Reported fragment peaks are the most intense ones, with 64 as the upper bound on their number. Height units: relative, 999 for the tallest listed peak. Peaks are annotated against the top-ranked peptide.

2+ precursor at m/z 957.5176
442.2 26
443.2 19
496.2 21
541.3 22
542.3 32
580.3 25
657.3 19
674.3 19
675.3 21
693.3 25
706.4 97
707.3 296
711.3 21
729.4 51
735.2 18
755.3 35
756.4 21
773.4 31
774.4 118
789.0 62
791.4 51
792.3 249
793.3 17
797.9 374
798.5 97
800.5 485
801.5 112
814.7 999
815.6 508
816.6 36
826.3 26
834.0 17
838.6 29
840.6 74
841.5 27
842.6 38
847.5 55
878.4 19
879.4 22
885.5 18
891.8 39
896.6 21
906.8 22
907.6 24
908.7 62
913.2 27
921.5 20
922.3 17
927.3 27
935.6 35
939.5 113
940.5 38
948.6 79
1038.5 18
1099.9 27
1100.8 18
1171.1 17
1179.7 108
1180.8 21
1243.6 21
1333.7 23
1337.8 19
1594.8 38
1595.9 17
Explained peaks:
840.6: y8
1179.7: y11
1594.8: y15
797.9: y15++
847.5: y16++
707.3: a7
948.6: parent-H2O++
841.5: y8 isotope
1180.8: y11 isotope
1595.9: y15 isotope
Putative peptide: GYVPC[+57.0215]GTPNKPSVAVRVL
Est. probability: 99%
Monoisotopic mass: 1913.0193 Da
Precursor error: +0.7 ppm
Matched intensity: 21%
Bond coverage: 4 of 17
Protein's organism: Homo sapiens
Observed mass: 1913.021 Da

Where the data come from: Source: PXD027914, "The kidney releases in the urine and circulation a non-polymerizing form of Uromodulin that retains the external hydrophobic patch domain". The sample analysed here came from Homo sapiens. Enzyme: chymotrypsin. For these spectra the fragmentation method was CID. Fragments were measured at unit resolution, so match them within 0.5 m/z.